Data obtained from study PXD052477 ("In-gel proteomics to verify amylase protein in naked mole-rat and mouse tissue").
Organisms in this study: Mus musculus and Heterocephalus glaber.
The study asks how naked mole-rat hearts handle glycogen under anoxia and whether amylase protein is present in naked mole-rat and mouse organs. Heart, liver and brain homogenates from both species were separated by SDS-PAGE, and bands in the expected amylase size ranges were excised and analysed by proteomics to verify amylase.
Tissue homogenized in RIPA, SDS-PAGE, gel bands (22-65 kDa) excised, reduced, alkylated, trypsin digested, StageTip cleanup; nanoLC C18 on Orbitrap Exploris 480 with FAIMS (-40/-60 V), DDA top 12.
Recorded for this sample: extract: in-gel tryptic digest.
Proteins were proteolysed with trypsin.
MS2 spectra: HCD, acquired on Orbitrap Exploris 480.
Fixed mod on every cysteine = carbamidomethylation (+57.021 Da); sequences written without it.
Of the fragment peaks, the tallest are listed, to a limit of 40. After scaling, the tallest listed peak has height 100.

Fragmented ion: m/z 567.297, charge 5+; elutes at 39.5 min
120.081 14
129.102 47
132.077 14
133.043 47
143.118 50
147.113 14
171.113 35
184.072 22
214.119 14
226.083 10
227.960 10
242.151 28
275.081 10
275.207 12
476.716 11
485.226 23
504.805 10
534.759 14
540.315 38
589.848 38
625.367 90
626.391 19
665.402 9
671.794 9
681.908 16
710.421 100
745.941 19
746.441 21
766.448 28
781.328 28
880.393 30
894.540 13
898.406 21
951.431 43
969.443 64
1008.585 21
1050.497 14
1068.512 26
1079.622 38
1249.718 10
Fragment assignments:
ion	m/z
imm. F	120.081
y1-H2O	129.102
imm. C(cam)	133.043
int(VA-CO)	143.118
y1	147.113
int(VA)	171.113
int(VN)	214.119
b2-H2O	226.083
int(AGI)	242.151
int(NC)	275.081
y2	275.207
b9-NH3++	476.716
b9++	485.226
b10++	534.759
y9++	540.315
y10++	589.848
y11++	625.367
y5	665.402
b12++	671.794
y12++	681.908
y13++	710.421
y14++	745.941
y14++ M+1	746.441
y6	766.448
b7-H2O	781.328
b8-H2O	880.393
y7	894.540
b8	898.406
b9-H2O	951.431
b9	969.443
y8	1008.585
b10-H2O	1050.497
b10	1068.512
y9	1079.622
y11	1249.718
Potential peptides: {"ENFGHVDVAVNCAGIAVANKTYNLKK": 0.99}
Modified residues: only the fixed ones
Molecular formula: C124H198N36O38S
Cleavages seen: 15 of 25
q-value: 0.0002
Source protein: 3-hydroxyacyl-CoA dehydrogenase type-2 (Hsd17b10, G5BAY5)
Species: Heterocephalus glaber
Precursor neutral mass: 2831.449 Da